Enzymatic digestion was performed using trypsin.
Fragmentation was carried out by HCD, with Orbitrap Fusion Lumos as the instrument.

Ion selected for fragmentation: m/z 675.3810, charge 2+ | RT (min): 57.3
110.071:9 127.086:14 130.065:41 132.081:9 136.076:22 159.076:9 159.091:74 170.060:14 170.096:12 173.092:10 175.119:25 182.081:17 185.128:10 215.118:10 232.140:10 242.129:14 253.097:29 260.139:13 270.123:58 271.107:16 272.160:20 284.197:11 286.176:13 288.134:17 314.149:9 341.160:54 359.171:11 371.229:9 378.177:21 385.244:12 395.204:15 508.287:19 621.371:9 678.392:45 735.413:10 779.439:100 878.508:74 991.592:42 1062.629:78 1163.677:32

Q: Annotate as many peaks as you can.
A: 136.076 immonium Y, 159.076 int(TG), 159.091 immonium W, 173.092 int(TA), 175.119 y1, 185.128 int(AL), 232.140 y2, 260.139 a2, 270.123 b2-H2O, 272.160 int(TGI), 284.197 int(ALV), 286.176 int(TAL), 288.134 b2, 341.160 b3-H2O, 359.171 b3, 371.229 int(LVTG), 378.177 y3-NH3, 385.244 int(TALV), 395.204 y3, 508.287 y4, 621.371 y5, 678.392 y6, 779.439 y7, 878.508 y8, 991.592 y9, 1062.629 y10, 1163.677 y11

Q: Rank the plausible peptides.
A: WTALVTGILYGR
Conf.: 0.99